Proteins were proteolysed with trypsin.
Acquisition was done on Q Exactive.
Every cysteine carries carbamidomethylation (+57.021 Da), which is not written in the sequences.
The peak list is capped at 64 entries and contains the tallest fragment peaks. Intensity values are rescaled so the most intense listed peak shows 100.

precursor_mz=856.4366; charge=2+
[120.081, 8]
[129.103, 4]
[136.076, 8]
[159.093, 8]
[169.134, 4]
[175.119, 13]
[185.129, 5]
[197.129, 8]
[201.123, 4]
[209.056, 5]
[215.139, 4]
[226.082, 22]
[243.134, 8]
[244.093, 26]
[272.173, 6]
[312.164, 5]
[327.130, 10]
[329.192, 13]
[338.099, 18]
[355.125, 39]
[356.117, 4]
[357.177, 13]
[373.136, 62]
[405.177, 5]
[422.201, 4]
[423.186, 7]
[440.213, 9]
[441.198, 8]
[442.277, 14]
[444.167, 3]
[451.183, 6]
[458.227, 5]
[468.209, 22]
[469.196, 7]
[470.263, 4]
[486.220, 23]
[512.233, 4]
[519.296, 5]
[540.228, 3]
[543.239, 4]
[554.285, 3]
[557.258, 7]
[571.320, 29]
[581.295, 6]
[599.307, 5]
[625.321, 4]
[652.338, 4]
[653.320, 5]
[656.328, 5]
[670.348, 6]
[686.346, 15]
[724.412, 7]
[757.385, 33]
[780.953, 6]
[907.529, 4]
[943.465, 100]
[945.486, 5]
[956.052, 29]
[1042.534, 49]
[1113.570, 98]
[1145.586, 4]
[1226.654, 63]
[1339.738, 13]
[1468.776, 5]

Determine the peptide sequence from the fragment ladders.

The uncharged mass of the precursor at m/z 856.4366 (2+) is 1710.859 Da.

y series (read from the C-terminus; start 19.018, water plus a proton):
y1 175.119: +156.101 = R
y2 272.173: +97.054 = P
y3 329.192: +57.019 = G
y4 442.277: +113.085 = L/I
y5 571.320: +129.043 = E
y6 686.346: +115.026 = D
y7 757.385: +71.039 = A
y8 943.465: +186.080 = W
y9 1042.534: +99.069 = V
y10 1113.570: +71.036 = A
y11 1226.654: +113.084 = L/I
y12 1339.738: +113.084 = L/I
y13 1468.776: +129.038 = E
Remaining mass between the last y ion and MH+: 243.09 = a gap, perhaps D + Q, or E + N, or G + W

The b series goes from the N-terminus, and its starting value is a proton (1.007):
b2 244.093: +243.086 = a gap, perhaps D + Q, or E + N, or G + W
b3 373.136: +129.043 = E
b4 486.220: +113.084 = L/I
b5 599.307: +113.087 = L/I
b6 670.348: +71.041 = A

Putting the steps together: {243.086}ELLAVWADELGPR. This is not a full sequence. Any L could be I.

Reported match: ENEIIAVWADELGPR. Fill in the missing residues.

- EN: calculated 243.086, observed 243.086
The peptide's calculated mass is 1710.858 Da.

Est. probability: 99%
Peaks accounted for: y(1)+ at 175.119; y(2)+ at 272.173; y(3)+ at 329.192; y(4)+ at 442.277; y(5)+ at 571.320; y(6)+ at 686.346; y(7)+ at 757.385; y(8)+ at 943.465; y(9)+ at 1042.534; y(10)+ at 1113.570; y(11)+ at 1226.654; y(12)+ at 1339.738; y(13)+ at 1468.776; b(2)+ at 244.093; b(3)+ at 373.136; b(4)+ at 486.220; b(5)+ at 599.307; b(6)+ at 670.348; y(3)-NH3+ at 312.164; b(2)-H2O+ at 226.082; b(3)-H2O+ at 355.125; b(4)-H2O+ at 468.209; b(4)-NH3+ at 469.196; b(5)-H2O+ at 581.295; b(6)-H2O+ at 652.338; b(6)-NH3+ at 653.320; a(4)+ at 458.227; internal IA at 185.129; internal EI-CO at 215.139; internal EI at 243.134; internal NEI at 357.177; internal NEII at 470.263; Imm-W at 159.093